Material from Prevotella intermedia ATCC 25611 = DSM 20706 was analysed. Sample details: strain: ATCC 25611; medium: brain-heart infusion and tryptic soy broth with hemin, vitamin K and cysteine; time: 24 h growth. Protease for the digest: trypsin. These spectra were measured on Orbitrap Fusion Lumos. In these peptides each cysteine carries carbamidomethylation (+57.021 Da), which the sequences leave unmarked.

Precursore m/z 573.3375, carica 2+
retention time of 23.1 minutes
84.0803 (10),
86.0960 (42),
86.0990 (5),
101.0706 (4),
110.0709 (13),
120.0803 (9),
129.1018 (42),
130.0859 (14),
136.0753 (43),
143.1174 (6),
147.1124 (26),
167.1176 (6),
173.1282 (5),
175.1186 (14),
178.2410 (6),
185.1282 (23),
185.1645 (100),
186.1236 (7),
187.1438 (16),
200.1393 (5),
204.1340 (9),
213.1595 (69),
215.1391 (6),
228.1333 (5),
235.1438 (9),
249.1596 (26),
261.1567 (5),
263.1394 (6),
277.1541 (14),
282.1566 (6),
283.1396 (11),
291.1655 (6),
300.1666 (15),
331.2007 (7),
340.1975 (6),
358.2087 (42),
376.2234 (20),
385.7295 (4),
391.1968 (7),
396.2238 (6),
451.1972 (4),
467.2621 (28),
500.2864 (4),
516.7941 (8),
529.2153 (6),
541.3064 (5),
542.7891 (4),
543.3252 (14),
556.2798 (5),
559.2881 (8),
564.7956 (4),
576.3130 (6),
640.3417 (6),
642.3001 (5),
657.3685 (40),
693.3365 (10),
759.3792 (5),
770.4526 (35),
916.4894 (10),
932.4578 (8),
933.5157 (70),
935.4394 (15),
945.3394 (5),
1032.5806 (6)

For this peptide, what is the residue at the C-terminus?
K, lysine.

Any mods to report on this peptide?
None to report.

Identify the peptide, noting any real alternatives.
IVYLNGKPNK
Est. probability: 99%

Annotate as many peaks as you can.
84.0803 [K-NH3 immonium], 86.0960 [L/I immonium], 129.1018 [y1-H2O], 130.0859 [y1-NH3], 136.0753 [Y immonium], 147.1124 [y1], 185.1645 [a2], 186.1236 [GK internal], 200.1393 [LN-CO internal], 213.1595 [b2], 228.1333 [LN internal], 235.1438 [VY-CO internal], 249.1596 [YL-CO internal], 261.1567 [y2], 263.1394 [VY internal], 277.1541 [YL internal], 300.1666 [NGK internal], 340.1975 [y3-H2O], 358.2087 [y3], 376.2234 [b3], 385.7295 [y7^2+], 391.1968 [YLN internal], 467.2621 [y8^2+], 500.2864 [b9^2+], 516.7941 [y9^2+], 543.3252 [y5], 640.3417 [y6-NH3], 657.3685 [y6], 770.4526 [y7], 916.4894 [y8-NH3], 933.5157 [y8], 1032.5806 [y9]

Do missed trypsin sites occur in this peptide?
No site was missed.

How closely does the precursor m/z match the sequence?
The calculated m/z is 573.3375, so the error is 0.0 ppm.